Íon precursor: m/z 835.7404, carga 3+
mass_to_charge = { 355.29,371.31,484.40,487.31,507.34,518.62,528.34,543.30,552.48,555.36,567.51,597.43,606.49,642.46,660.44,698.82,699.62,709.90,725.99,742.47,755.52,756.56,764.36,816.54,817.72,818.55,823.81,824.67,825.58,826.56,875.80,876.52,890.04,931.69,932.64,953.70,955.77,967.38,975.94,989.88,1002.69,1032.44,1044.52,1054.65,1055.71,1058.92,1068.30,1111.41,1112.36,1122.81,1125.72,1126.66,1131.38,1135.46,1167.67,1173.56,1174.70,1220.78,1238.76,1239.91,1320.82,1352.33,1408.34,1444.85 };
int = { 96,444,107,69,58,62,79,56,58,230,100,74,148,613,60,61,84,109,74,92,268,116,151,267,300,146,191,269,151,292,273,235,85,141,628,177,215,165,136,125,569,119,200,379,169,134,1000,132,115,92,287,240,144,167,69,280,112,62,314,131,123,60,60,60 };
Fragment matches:
* 371.31 = y3
* 484.40 = y4
* 555.36 = y5
* 642.46 = y6
* 755.52 = y7
* 826.56 = y8
* 1131.38 = y20²⁺
* 487.31 = b4
* 816.54 = b7
* 1044.52 = b9
* 1173.56 = b10
* 1320.82 = b11
* 932.64 = b16²⁺
* 975.94 = b17²⁺
* 1068.30 = b19²⁺
* 1444.85 = y13-NH3
* 1002.69 = b18-H2O²⁺
* 756.56 = y7 iso1
* 1174.70 = b10 iso1
Best match: MLELDDVDLEFTEEALSAISEK(+8) 99%
Calculated monoisotopic mass: 2504.1971 Da
Error: +0.9 ppm
Intensity explained: 47%
Protein: ATP-dependent Clp protease ATP-binding subunit ClpX (clpX, A6QHK8)
Organism: Staphylococcus aureus
Neutral mass: 2504.199 Da

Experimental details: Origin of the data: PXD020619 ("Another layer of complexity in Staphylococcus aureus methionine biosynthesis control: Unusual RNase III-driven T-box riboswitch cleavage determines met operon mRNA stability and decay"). The sample material stems from Staphylococcus aureus subsp. aureus str. Newman. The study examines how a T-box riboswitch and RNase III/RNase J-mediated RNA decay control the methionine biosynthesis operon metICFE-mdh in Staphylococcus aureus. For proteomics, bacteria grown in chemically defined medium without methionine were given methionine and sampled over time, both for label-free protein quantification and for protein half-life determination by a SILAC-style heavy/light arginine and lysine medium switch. Recorded for this sample: strain: Newman; material: cells; medium: chemically defined medium without methionine; treatment: methionine addition after methionine deprivation; dose: 10 mM methionine. Proteins were digested with trypsin. Fragment m/z values are accurate only to about 0.5.